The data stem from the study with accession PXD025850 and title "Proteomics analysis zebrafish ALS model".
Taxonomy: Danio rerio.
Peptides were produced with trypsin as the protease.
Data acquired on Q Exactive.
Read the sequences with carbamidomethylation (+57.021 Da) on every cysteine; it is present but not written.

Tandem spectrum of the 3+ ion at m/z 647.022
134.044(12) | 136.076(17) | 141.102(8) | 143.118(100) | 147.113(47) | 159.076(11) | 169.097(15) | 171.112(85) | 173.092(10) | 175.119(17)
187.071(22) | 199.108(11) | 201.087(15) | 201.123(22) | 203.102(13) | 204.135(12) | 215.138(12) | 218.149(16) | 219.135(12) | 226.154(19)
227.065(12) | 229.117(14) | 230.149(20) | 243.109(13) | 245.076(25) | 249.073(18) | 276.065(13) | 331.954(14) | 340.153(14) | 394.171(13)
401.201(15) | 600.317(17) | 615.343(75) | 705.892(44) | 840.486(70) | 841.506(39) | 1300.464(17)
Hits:
  AVETKPATTAEPKPTAQAK (0.90)
Modifications: none; Theoretical neutral mass: 1938.0422 Da; Bond coverage: 6 of 18; Protein: Zgc:152778 (znf185, A0JMB8); Protein positions: 586-604; Order taken from the database: A1-V2, E3-T4, K5-E11, P12-K13, P14-Q17
Matched peaks: {"147.113": "y1", "218.149": "y2", "615.343": "y6", "840.486": "y8", "171.112": "b2", "401.201": "b4", "201.123": "y2-NH3", "143.118": "a2", "141.102": "internal PA-CO", "169.097": "internal PA", "173.092": "internal AT", "199.108": "internal PT", "201.087": "internal AE", "203.102": "internal TT", "226.154": "internal KP", "229.117": "internal VE", "230.149": "internal TK"}